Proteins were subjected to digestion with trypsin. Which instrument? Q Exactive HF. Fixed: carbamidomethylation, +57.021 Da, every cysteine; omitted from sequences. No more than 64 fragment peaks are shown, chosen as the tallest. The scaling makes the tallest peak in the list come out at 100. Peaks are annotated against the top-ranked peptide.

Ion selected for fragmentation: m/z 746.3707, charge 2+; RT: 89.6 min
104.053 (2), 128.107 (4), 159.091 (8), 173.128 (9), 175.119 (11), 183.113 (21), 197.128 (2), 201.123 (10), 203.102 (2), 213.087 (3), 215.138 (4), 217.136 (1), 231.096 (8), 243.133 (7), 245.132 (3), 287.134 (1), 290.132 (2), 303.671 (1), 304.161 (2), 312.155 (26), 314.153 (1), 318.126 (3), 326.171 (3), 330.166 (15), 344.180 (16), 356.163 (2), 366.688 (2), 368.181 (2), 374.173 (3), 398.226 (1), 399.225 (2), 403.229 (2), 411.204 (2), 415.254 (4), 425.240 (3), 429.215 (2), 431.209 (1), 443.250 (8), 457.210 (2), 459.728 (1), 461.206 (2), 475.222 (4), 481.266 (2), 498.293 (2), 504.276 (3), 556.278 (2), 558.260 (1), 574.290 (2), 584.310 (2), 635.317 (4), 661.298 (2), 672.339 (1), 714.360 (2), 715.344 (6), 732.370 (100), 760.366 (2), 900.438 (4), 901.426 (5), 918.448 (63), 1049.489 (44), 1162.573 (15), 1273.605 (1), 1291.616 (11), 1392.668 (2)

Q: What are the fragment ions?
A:
y1 +R 175.119
y2 +E 304.161
y3 +V 403.229
y4 +T 504.276
y5 +M 635.317
y6 +P 732.370
y6²⁺ 366.688
y7 +W 918.448
y7²⁺ 459.728
y8 +M 1049.489
y9 +L 1162.573
y10 +E 1291.616
y11 +T 1392.668
b2 +VT 201.123
b3 +E 330.166
b4 +L 443.250
b5 +M 574.290
b6 +W 760.366
y2-NH3 287.134
y6-H2O 714.360
y6-NH3 715.344
y7-H2O 900.438
y7-NH3 901.426
y10-H2O 1273.605
b2-H2O 183.113
b3-H2O 312.155
b4-H2O 425.240
b5-H2O 556.278
a2 173.128
a4 415.254
int. TE-CO 203.102
int. TE-H2O 213.087
int. EL-CO 215.138
int. LM-CO 217.136
int. TE 231.096
int. EL 243.133
int. LM 245.132
int. MW-CO 290.132
int. MW 318.126
int. TEL-H2O 326.171
int. TEL 344.180
int. ELM-H2O 356.163
int. ELM 374.173
int. PMTV 429.215
int. LMW 431.209
int. MTVE 461.206
int. TELM 475.222
int. PMTVE 558.260
Imm-M 104.053
Imm-W 159.091

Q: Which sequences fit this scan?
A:
* VTELMWPMTVER (99%)

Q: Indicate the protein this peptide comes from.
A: Phenylalanine--tRNA ligase beta subunit (pheT, A0AAX1K3I1), residues 536 to 547.

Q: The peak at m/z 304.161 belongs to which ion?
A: m/z 304.161 is identified as y2, representing the last 2 residues (ER), charge 1+.